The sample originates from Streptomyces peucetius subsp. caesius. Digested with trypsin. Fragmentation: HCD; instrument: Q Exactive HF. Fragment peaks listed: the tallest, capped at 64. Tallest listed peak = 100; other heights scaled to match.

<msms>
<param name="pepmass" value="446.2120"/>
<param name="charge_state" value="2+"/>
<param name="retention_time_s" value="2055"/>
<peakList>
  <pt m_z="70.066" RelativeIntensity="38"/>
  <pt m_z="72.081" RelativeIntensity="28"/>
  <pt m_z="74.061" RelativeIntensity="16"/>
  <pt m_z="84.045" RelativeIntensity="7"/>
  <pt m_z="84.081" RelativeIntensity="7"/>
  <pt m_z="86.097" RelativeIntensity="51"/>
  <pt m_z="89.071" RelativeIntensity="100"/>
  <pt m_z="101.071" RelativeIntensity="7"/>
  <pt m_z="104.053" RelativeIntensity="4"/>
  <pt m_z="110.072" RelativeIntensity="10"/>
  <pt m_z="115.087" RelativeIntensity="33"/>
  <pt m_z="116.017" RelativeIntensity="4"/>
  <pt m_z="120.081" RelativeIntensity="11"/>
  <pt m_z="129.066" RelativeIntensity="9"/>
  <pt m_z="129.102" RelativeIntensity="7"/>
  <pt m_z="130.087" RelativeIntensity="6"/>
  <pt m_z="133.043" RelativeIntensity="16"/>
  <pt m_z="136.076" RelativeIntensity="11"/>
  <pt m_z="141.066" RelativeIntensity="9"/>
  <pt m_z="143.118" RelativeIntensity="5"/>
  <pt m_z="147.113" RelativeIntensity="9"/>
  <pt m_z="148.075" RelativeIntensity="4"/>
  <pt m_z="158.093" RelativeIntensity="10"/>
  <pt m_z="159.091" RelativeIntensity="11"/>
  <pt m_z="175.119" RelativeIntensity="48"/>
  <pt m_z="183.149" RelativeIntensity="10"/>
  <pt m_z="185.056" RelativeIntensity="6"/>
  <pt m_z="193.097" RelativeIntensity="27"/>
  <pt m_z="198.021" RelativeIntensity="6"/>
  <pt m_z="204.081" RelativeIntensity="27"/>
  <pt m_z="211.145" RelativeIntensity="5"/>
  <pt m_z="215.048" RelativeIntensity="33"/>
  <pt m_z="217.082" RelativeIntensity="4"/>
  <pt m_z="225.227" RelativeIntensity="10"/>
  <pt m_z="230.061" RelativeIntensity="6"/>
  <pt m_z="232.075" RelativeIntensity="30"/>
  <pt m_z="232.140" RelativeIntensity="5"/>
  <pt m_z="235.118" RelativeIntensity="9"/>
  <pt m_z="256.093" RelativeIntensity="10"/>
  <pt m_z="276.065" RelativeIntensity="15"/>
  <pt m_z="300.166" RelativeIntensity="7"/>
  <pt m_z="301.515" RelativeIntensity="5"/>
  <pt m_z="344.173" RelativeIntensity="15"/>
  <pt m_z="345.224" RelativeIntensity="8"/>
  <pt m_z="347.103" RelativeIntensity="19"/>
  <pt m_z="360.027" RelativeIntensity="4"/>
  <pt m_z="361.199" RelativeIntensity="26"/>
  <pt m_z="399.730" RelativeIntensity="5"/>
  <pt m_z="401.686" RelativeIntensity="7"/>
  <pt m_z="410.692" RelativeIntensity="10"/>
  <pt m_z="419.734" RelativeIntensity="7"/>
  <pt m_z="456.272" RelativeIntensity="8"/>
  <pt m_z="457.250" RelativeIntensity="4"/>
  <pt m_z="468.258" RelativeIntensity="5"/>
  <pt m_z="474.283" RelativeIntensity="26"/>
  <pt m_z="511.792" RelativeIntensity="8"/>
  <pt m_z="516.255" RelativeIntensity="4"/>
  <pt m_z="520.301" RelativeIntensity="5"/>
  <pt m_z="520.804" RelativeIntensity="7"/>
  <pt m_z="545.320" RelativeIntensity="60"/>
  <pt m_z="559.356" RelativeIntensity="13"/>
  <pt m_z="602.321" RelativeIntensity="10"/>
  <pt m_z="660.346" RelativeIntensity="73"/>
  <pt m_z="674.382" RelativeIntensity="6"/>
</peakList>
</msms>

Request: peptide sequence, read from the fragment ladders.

Precursor m/z 446.2120 at 2+ works out to 890.409 Da neutral mass.

Series: y; read from: C-terminus; start: water plus a proton (19.018):
y1 175.119: +156.101 = R
y2 361.199: +186.080 = W
y3 474.283: +113.084 = L/I
y4 545.320: +71.037 = A
y5 660.346: +115.026 = D
Remaining mass between the last y ion and MH+: 231.07 = a gap consistent with A + C(+57.02)

In the b series, reading runs from the N-terminus and begins at a proton (1.007):
b2 232.075: +231.068 = a gap consistent with A + C(+57.02)
b3 347.103: +115.028 = D

Result: [gap 231.068]DALWR, incomplete where a mass is shown. L is written for L/I.

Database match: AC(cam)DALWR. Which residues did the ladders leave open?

The gap of 231.068 is AC(cam), calculated 231.068.
Total: 890.407 Da calculated, 890.409 Da from the precursor.

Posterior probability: 99%
Identified fragments:
86.097 immonium L/I
133.043 immonium C(cam)
158.093 y1-17
159.091 immonium W
175.119 y1
204.081 a2
232.075 b2
276.065 int. C(cam)D
344.173 y2-17
347.103 b3
361.199 y2
401.686 y6-18^2
410.692 y6^2
456.272 y3-18
474.283 y3
545.320 y4
660.346 y5